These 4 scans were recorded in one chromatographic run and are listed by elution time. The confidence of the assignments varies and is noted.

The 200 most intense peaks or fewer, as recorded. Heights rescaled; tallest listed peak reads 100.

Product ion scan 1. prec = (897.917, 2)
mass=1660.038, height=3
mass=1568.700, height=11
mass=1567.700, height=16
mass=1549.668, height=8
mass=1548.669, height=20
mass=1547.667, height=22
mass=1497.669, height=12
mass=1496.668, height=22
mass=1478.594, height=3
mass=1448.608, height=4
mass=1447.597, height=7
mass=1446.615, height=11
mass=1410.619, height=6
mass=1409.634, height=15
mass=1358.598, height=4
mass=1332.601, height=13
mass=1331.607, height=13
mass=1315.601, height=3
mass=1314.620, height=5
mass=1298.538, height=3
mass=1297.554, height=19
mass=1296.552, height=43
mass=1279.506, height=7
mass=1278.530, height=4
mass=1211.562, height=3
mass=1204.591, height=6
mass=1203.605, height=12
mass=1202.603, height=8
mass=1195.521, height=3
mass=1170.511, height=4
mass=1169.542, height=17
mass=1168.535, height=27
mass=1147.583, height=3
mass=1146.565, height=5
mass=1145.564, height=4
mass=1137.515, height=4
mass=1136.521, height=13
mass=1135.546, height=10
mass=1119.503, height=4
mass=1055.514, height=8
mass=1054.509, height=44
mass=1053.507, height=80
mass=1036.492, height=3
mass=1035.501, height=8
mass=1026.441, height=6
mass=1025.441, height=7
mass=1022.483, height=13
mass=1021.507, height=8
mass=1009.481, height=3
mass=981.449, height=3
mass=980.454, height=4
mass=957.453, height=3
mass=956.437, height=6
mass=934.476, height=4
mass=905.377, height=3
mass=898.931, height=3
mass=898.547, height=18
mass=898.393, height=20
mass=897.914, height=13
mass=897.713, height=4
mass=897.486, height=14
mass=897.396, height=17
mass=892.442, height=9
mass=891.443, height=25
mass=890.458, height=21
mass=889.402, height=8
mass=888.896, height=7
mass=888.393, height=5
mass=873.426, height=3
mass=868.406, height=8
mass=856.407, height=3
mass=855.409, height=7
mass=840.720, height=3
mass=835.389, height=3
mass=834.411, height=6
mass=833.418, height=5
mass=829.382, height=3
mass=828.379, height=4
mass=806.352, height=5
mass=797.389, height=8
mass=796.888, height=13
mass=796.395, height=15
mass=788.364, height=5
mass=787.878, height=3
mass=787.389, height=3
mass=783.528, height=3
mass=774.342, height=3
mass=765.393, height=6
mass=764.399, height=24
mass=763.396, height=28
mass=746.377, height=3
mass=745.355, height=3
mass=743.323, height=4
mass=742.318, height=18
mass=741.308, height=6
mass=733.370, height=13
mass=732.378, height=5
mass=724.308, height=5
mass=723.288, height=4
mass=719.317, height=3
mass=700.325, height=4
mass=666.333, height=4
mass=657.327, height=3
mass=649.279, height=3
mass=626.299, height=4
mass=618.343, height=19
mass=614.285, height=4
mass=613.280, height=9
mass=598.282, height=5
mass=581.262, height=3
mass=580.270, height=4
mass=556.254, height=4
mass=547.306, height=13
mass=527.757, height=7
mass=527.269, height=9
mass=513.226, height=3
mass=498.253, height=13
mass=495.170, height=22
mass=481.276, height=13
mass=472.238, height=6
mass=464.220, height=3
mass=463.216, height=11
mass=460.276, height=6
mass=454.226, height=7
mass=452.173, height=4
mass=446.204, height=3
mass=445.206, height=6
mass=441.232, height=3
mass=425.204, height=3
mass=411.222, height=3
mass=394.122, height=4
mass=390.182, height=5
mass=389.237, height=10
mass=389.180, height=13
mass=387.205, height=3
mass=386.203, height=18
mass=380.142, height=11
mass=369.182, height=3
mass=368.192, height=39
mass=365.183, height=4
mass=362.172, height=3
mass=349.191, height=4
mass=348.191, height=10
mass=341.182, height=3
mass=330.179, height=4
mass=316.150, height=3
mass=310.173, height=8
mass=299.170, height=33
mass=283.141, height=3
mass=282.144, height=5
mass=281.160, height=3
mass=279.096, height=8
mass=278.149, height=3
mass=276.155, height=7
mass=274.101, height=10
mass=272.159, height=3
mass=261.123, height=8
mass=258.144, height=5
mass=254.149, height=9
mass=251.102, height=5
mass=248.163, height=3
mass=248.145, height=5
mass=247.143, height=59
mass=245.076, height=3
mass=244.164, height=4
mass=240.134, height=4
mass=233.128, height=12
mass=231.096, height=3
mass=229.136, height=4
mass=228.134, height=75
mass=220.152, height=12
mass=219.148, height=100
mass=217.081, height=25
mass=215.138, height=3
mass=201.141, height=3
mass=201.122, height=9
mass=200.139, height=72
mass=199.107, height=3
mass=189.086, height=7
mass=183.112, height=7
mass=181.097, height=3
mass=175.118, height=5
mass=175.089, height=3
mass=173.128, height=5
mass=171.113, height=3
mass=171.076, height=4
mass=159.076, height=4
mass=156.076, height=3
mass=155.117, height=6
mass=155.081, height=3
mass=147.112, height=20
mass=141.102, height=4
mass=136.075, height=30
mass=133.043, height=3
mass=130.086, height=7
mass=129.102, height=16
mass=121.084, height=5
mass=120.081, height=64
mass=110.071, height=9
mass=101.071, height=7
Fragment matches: [(147.112, "y(1) +K"), (276.155, "y(2) +E"), (389.237, "y(3) +L"), (460.276, "y(4) +A"), (547.306, "y(5) +S"), (618.343, "y(6) +A"), (733.370, "y(7) +N[Deamidated]"), (834.411, "y(8) +T"), (891.443, "y(9) +G"), (1022.483, "y(10) +M"), (1136.521, "y(11) +N"), (1296.552, "y(12) +C[Carbamidomethyl]"), (1409.634, "y(13) +I"), (1496.668, "y(14) +S"), (1567.700, "y(15) +A"), (228.134, "b(2) +NI"), (299.170, "b(3) +A"), (386.203, "b(4) +S"), (129.102, "y(1)-18"), (130.086, "y(1)-17"), (258.144, "y(2)-18"), (873.426, "y(9)-18"), (1119.503, "y(11)-17"), (1278.530, "y(12)-18"), (281.160, "b(3)-18"), (282.144, "b(3)-17"), (368.192, "b(4)-18"), (481.276, "b(5)-18"), (200.139, "a(2)"), (897.914, "precursor(2+)"), (254.149, "int IAS-18"), (272.159, "int IAS"), (274.101, "int GTN[Deamidated]"), (133.043, "Imm-C(cam)"), (201.141, "a(2) M+1"), (229.136, "b(2) M+1"), (387.205, "b(4) M+1"), (892.442, "y(9) M+1"), (1137.515, "y(11) M+1"), (1297.554, "y(12) M+1"), (1497.669, "y(14) M+1"), (1568.700, "y(15) M+1")]
Best candidate: NIASIC[Carbamidomethyl]NMGTN[Deamidated]ASALEK, very likely
Precursor neutral mass: 1793.819 Da

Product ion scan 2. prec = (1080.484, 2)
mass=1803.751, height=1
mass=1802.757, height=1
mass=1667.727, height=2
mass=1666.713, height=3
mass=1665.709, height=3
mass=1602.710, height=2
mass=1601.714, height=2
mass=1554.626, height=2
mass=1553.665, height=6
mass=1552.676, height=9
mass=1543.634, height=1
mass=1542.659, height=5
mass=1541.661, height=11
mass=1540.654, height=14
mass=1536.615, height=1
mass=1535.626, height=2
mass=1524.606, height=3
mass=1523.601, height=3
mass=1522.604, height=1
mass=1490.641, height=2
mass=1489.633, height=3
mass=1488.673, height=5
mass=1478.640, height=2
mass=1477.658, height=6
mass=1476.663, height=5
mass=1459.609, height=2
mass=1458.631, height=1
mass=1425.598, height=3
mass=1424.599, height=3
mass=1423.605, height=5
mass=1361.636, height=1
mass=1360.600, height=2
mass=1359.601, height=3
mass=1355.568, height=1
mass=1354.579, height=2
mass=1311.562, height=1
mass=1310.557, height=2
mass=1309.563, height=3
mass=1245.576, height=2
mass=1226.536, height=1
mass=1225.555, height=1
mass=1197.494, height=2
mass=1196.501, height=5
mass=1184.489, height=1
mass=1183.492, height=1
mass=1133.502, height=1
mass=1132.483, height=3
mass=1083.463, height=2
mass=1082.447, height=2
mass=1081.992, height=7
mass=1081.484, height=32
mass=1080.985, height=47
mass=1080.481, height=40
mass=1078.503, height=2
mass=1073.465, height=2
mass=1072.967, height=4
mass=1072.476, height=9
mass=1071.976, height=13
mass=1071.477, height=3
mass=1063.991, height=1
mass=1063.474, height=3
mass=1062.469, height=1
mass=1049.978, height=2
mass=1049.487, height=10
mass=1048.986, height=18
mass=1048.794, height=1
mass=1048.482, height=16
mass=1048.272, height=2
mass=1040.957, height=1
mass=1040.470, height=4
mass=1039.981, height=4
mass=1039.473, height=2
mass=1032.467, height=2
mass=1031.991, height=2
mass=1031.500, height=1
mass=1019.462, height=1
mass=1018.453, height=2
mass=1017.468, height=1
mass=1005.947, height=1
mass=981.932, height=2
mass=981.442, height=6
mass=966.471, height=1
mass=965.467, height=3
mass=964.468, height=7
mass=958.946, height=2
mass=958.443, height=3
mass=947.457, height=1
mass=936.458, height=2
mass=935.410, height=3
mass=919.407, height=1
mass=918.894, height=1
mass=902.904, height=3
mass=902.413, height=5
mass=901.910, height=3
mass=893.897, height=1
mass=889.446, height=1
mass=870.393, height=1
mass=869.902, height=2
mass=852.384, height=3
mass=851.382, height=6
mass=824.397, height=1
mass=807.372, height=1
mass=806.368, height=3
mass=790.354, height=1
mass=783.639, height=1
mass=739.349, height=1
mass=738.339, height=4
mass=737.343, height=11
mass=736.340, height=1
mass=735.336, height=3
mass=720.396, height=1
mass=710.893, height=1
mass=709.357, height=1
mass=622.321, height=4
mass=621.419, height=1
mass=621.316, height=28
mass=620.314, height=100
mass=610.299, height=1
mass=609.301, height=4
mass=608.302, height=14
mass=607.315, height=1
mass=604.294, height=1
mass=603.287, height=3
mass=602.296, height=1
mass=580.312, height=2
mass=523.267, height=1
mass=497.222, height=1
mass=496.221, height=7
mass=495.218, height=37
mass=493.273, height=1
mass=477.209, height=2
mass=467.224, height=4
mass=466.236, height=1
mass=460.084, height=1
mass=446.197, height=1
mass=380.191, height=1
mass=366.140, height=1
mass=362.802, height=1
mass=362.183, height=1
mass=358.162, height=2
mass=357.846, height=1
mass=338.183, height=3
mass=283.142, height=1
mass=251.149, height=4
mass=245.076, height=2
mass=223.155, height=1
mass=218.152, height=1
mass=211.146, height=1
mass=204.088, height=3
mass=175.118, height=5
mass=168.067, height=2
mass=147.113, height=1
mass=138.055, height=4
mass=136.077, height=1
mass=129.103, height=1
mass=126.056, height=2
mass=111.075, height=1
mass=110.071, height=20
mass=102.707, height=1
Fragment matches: [(175.118, "y(1) +R"), (338.183, "y(2) +Y"), (466.236, "y(3) +Q"), (523.267, "y(4) +G"), (620.314, "y(5) +P"), (735.336, "y(6) +D"), (806.368, "y(7) +A"), (935.410, "y(8) +E"), (1082.447, "y(9) +M[Oxidation]"), (1196.501, "y(10) +N"), (1309.563, "y(11) +L"), (1423.605, "y(12) +N"), (1552.676, "y(13) +E"), (901.910, "y(15)(2+) +HI"), (958.443, "y(16)(2+) +L"), (245.076, "b(2) +[Formyl]-SE"), (358.162, "b(3) +L"), (495.218, "b(4) +H"), (608.302, "b(5) +I"), (737.343, "b(6) +E"), (851.382, "b(7) +N"), (964.468, "b(8) +L"), (1078.503, "b(9) +N"), (1225.555, "b(10) +M[Oxidation]"), (1354.579, "b(11) +E"), (1425.598, "b(12) +A"), (1540.654, "b(13) +D"), (603.287, "y(5)-17"), (1018.453, "y(9)-64"), (1245.576, "y(11)-64"), (1488.673, "y(13)-64"), (1535.626, "y(13)-17"), (869.902, "y(15)-64(2+)"), (477.209, "b(4)-18"), (947.457, "b(8)-17"), (1476.663, "b(13)-64"), (1523.601, "b(13)-17"), (467.224, "a(4)"), (1048.482, "precursor-64(2+)"), (1071.477, "precursor-18(2+)"), (1071.976, "precursor-17(2+)"), (1080.481, "precursor(2+)"), (223.155, "int LH-28"), (251.149, "int LH"), (362.183, "int ELH-18"), (380.191, "int ELH"), (493.273, "int ELHI"), (110.071, "Imm-H"), (136.077, "Imm-Y"), (111.075, "Imm-H M+1"), (496.221, "b(4) M+1"), (497.222, "b(4) M+2"), (604.294, "y(5)-17 M+1"), (609.301, "b(5) M+1"), (610.299, "b(5) M+2"), (621.316, "y(5) M+1"), (622.321, "y(5) M+2"), (736.340, "y(6) M+1"), (807.372, "y(7) M+1"), (852.384, "b(7) M+1"), (902.413, "y(15)(2+) M+1"), (958.946, "y(16)(2+) M+1"), (965.467, "b(8) M+1"), (966.471, "b(8) M+2"), (1019.462, "y(9)-64 M+1"), (1048.986, "precursor-64(2+) M+1"), (1049.487, "precursor-64(2+) M+2"), (1072.476, "precursor-17(2+) M+1"), (1080.985, "precursor(2+) M+1"), (1081.484, "precursor(2+) M+2"), (1081.992, "precursor(2+) M+3"), (1310.557, "y(11) M+1"), (1311.562, "y(11) M+2"), (1424.599, "y(12) M+1"), (1477.658, "b(13)-64 M+1"), (1524.606, "b(13)-17 M+1"), (1541.661, "b(13) M+1"), (1542.659, "b(13) M+2")]
Best candidate: [Formyl]-SELHIENLNM[Oxidation]EADPGQYR, likely / S[Formyl]ELHIENLNM[Oxidation]EADPGQYR, long shot
Too few site-determining ions to place the modification firmly.
Precursor neutral mass: 2158.953 Da

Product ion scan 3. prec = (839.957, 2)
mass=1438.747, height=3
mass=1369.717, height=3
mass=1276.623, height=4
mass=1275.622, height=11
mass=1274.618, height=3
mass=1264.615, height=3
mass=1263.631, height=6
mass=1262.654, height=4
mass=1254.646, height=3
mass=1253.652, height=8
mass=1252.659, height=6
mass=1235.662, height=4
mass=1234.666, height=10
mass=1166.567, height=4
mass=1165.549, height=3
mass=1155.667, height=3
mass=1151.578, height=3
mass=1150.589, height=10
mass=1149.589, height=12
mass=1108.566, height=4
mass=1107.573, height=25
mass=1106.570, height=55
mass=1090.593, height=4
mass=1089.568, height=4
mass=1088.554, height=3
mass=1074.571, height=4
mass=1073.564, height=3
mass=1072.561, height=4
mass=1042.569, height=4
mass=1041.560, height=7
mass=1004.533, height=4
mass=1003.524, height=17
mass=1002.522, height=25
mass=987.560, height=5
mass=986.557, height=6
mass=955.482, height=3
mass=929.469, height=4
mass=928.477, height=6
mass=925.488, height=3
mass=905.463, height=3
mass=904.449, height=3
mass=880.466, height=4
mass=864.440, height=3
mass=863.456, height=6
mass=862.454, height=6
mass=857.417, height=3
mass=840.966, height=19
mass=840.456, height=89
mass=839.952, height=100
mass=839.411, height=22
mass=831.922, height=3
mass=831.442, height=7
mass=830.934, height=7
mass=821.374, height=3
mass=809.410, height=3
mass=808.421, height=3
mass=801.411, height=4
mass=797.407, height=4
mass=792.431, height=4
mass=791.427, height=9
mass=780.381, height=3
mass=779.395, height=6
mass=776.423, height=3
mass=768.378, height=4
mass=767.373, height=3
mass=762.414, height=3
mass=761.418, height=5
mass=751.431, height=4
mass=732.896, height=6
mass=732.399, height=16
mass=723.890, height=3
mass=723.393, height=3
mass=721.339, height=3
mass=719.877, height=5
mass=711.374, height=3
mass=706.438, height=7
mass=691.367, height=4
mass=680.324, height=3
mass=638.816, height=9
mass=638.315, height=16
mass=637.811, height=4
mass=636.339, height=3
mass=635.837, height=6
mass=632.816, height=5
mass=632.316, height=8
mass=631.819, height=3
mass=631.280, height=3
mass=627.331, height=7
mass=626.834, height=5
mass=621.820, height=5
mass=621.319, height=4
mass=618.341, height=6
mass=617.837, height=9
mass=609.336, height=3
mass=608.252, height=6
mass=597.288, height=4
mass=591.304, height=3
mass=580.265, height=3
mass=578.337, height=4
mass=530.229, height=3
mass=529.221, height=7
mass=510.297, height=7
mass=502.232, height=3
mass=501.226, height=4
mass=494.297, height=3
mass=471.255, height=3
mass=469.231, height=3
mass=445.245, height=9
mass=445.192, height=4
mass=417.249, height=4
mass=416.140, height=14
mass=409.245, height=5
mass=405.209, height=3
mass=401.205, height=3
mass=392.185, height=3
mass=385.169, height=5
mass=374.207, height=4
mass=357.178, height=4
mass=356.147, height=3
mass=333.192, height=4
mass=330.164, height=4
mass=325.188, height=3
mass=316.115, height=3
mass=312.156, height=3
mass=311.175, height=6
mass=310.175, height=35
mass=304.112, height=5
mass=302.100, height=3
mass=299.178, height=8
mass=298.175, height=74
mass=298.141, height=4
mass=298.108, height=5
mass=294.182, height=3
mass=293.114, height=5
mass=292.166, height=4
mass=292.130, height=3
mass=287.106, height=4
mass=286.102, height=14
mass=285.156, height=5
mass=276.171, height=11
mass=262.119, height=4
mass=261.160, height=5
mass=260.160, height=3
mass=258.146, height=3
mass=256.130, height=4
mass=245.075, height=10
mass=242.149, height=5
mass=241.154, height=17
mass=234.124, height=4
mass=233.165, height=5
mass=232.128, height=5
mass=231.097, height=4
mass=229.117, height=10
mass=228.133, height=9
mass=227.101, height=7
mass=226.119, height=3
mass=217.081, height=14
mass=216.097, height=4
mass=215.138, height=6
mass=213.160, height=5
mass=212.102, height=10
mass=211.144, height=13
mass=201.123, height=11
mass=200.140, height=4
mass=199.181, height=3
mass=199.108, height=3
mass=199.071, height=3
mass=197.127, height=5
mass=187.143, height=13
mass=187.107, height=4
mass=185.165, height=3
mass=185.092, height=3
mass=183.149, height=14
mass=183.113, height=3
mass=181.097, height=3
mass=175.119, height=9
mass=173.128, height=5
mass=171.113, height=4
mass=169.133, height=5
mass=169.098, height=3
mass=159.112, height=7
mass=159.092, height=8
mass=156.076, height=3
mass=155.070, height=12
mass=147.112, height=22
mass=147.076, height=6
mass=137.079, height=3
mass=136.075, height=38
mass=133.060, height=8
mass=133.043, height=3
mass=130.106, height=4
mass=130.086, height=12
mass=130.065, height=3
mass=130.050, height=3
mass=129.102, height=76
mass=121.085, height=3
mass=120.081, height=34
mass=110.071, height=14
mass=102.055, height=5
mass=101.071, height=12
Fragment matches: [(147.112, "y(1) +K"), (310.175, "y(2) +Y"), (409.245, "y(3) +V"), (510.297, "y(4) +T"), (751.431, "y(6) +IQ"), (1106.570, "y(9) +PEE"), (1234.666, "y(10) +K"), (617.837, "y(10)(2+)"), (691.367, "y(11)(2+) +F"), (1438.747, "y(12) +G"), (719.877, "y(12)(2+)"), (776.423, "y(13)(2+) +I"), (241.154, "b(2) +[Formyl]-VI"), (298.175, "b(3) +G"), (445.245, "b(4) +F"), (928.477, "b(8)"), (1041.560, "b(9) +I"), (635.837, "b(11)(2+) +QT"), (129.102, "y(1)-18"), (130.086, "y(1)-17"), (292.166, "y(2)-18"), (621.319, "y(5)-17"), (1088.554, "y(9)-18"), (711.374, "y(12)-17(2+)"), (1252.659, "b(11)-18"), (1253.652, "b(11)-17"), (626.834, "b(11)-18(2+)"), (213.160, "a(2)"), (417.249, "a(4)"), (839.952, "precursor(2+)"), (333.192, "int GFK"), (356.147, "int PEE"), (469.231, "int PEEI"), (597.288, "int PEEIQ"), (101.071, "Imm-Q"), (102.055, "Imm-E"), (120.081, "Imm-F"), (136.075, "Imm-Y"), (121.085, "Imm-F M+1"), (137.079, "Imm-Y M+1"), (299.178, "b(3) M+1"), (618.341, "y(10)(2+) M+1"), (627.331, "b(11)-18(2+) M+1"), (636.339, "b(11)(2+) M+1"), (840.456, "precursor(2+) M+1"), (1042.569, "b(9) M+1"), (1107.573, "y(9) M+1"), (1108.566, "y(9) M+2"), (1235.662, "y(10) M+1"), (1254.646, "b(11)-17 M+1")]
Best candidate: [Formyl]-VIGFKPEEIQTVYK, very likely
Precursor neutral mass: 1677.899 Da

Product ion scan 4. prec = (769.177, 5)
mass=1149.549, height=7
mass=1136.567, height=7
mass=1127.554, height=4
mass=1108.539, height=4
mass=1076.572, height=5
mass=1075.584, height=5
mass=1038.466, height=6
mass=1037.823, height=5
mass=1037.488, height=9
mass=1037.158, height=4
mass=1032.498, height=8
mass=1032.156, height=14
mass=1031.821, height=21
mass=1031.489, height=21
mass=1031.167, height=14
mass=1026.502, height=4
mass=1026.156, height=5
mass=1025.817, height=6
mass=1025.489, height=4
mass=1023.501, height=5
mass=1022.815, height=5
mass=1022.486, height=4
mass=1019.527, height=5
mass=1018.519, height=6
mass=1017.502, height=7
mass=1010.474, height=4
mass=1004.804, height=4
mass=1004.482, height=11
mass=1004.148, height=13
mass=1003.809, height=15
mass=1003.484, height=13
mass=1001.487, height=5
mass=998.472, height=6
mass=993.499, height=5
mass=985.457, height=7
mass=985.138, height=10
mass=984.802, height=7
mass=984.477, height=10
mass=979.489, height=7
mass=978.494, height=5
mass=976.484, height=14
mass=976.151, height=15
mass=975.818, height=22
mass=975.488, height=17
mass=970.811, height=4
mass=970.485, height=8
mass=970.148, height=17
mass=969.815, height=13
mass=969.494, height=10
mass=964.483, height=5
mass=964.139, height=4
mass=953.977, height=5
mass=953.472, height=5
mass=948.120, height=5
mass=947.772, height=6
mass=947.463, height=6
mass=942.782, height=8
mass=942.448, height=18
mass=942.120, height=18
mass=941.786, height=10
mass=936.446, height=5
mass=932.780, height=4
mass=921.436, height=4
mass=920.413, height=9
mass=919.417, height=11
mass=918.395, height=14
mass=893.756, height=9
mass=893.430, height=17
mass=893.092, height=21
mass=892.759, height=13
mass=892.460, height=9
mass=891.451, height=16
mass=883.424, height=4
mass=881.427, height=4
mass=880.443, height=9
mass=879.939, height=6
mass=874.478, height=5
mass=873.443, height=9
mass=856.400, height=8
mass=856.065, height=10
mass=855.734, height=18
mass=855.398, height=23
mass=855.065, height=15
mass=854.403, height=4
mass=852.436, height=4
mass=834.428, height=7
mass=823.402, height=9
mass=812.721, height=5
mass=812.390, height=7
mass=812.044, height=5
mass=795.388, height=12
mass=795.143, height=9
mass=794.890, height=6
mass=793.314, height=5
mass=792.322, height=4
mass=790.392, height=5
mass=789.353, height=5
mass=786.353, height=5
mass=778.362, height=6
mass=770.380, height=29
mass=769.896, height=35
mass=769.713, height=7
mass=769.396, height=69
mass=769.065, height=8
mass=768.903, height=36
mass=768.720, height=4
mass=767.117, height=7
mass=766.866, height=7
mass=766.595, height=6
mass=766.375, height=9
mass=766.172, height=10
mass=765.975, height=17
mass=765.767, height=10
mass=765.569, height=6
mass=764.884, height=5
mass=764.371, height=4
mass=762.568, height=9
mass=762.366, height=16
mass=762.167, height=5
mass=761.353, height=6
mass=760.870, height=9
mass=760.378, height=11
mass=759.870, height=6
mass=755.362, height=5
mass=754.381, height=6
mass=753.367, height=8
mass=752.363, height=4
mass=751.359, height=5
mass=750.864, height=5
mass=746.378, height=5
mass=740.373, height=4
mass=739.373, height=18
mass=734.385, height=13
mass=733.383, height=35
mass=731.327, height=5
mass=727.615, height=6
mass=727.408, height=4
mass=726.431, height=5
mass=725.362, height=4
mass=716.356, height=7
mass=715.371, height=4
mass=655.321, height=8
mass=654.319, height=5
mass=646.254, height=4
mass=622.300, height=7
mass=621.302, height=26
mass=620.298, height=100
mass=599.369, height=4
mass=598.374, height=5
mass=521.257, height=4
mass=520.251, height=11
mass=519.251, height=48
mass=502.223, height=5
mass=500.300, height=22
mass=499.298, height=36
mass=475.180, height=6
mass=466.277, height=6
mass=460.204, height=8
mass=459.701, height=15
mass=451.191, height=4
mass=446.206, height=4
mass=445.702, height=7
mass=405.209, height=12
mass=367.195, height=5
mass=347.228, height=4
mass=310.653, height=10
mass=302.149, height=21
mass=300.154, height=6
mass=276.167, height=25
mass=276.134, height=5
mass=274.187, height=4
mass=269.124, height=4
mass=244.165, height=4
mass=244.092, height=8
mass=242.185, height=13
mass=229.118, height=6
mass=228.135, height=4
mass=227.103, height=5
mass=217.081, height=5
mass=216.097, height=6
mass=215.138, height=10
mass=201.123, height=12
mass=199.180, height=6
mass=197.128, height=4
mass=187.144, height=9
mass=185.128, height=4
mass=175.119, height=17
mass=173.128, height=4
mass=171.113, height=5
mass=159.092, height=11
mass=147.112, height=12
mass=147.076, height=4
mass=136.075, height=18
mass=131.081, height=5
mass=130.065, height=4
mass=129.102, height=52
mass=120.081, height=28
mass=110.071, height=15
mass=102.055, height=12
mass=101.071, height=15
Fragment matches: [(175.119, "y(1) +R"), (276.167, "y(2) +T"), (405.209, "y(3) +E"), (519.251, "y(4) +N"), (620.298, "y(5) +T"), (310.653, "y(5)(2+)"), (733.383, "y(6) +L"), (367.195, "y(6)(2+)"), (834.428, "y(7) +T"), (891.451, "y(8) +G"), (725.362, "y(18)(3+)"), (975.488, "y(25)(3+)"), (242.185, "b(2) +LK"), (789.353, "b(7)"), (918.395, "b(8) +E"), (459.701, "b(8)(2+)"), (786.353, "b(14)(2+)"), (812.044, "b(21)(3+)"), (855.065, "b(22)(3+) +E"), (892.759, "b(23)(3+) +I"), (941.786, "b(24)(3+) +F"), (984.477, "b(25)(3+) +Q"), (1003.484, "b(26)(3+) +G"), (1037.158, "b(27)(3+) +T"), (1108.539, "b(29)(3+) +LT"), (502.223, "y(4)-17"), (715.371, "y(6)-18"), (716.356, "y(6)-17"), (873.443, "y(8)-18"), (1149.549, "y(10)-17"), (1127.554, "y(19)-17(2+)"), (854.403, "b(8)-64"), (451.191, "b(8)-17(2+)"), (1022.486, "b(10)-64"), (765.569, "precursor-18(5+)"), (765.767, "precursor-17(5+)"), (187.144, "int LT-28"), (197.128, "int LT-18"), (215.138, "int LT"), (216.097, "int TN"), (227.103, "int EP"), (244.092, "int NE"), (276.134, "int FQ"), (654.319, "int PAENNK"), (101.071, "Imm-Q"), (102.055, "Imm-E"), (110.071, "Imm-H"), (120.081, "Imm-F"), (159.092, "Imm-W"), (460.204, "b(8)(2+) M+1"), (520.251, "y(4) M+1"), (521.257, "y(4) M+2"), (621.302, "y(5) M+1"), (622.300, "y(5) M+2"), (734.385, "y(6) M+1"), (855.398, "b(22)(3+) M+1"), (855.734, "b(22)(3+) M+2"), (856.065, "b(22)(3+) M+3"), (892.460, "y(8) M+1"), (893.092, "b(23)(3+) M+1"), (893.430, "b(23)(3+) M+2"), (942.120, "b(24)(3+) M+1"), (942.448, "b(24)(3+) M+2"), (942.782, "b(24)(3+) M+3"), (975.818, "y(25)(3+) M+1"), (976.151, "y(25)(3+) M+2"), (976.484, "y(25)(3+) M+3"), (1003.809, "b(26)(3+) M+1"), (1004.148, "b(26)(3+) M+2"), (1004.482, "b(26)(3+) M+3"), (1037.488, "b(27)(3+) M+1"), (1037.823, "b(27)(3+) M+2")]
Best candidate: LKN[Deamidated]GNM[Oxidation]NEPAENNKPELTWVHEIFQGTLTNETR, likely / LKNGN[Deamidated]M[Oxidation]NEPAENNKPELTWVHEIFQGTLTNETR, long shot / LKNGNM[Oxidation]N[Deamidated]EPAENNKPELTWVHEIFQGTLTNETR, long shot
Too few site-determining ions to place the modification firmly.
Precursor neutral mass: 3840.849 Da

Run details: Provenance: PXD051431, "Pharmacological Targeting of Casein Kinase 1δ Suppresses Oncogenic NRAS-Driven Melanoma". Material from Homo sapiens was analysed. The study asks how oncogenic NRAS Q61 mutants are stabilised in melanoma and identifies CK1δ and the deubiquitinase USP46 as regulators. Tandem affinity purification coupled to mass spectrometry was used to find interactors of FLAG-S-tagged NRAS Q61R and USP46, compared with an empty vector control, in melanoma cells. Experimental condition: material: cells; treatment: bait: FLAG-S-USP46; extract: tandem affinity purification (anti-FLAG then S-protein). The proteins underwent trypsin digestion. Measured on Q Exactive (HCD).